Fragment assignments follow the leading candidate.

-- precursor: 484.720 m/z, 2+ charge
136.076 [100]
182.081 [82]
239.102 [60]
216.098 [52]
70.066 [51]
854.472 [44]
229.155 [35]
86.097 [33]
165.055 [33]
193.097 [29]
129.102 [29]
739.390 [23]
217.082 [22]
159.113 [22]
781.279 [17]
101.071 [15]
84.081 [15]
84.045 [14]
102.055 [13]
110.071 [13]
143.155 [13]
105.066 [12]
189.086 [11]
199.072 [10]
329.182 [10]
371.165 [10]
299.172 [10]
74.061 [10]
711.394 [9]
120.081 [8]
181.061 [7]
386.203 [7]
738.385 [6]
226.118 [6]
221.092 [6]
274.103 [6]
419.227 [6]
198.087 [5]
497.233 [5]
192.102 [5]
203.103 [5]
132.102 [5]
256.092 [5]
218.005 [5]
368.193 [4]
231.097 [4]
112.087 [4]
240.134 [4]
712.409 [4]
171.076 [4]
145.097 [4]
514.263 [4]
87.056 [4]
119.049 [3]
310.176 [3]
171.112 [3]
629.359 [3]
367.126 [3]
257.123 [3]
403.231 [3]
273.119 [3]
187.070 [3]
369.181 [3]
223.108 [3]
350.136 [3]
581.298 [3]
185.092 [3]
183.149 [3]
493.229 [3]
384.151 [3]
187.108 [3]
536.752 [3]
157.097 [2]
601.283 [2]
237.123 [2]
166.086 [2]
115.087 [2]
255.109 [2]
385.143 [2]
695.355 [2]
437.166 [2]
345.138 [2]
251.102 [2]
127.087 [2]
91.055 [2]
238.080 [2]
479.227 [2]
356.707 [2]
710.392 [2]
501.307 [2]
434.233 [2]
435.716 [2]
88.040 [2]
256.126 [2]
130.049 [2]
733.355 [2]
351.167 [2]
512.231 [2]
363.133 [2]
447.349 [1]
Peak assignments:
y1+ +Y 182.081
y2+ +G 239.102
b2+ +SQ 216.098
b3+ +L 329.182
b4+ +G 386.203
b5+ +Q 514.263
y2-H2O+ 221.092
y3-H2O+ 350.136
y4-H2O+ 437.166
b2-H2O+ 198.087
b2-NH3+ 199.072
b4-H2O+ 368.193
b4-NH3+ 369.181
b5-NH3+ 497.233
int. GQS-H2O 255.109
int. SEG-H2O 256.092
int. GQS 273.119
int. SEG 274.103
int. QLG 299.172
int. QSE 345.138
imm. E-H2O 84.045
imm. L/I 86.097
imm. Q 101.071
imm. E 102.055
imm. Y 136.076
What it could be:
1. SQLGQSEGY | 99%
Modified residues: none; Formula: C40H61N11O17; Monoisotopic mass: 967.4247 Da; Matched intensity: 44%; Cleavages seen: 6 of 8; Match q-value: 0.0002; Source protein: NBAS subunit of NRZ tethering complex (NBAS, A2RRP1); Species: Homo sapiens

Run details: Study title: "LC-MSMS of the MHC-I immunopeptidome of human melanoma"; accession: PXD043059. The biological material was derived from Homo sapiens. Recorded for this sample: extract: MHC class I immunoprecipitated peptides. These peptides were analyzed without prior protease digestion. These spectra were measured on orbitrap.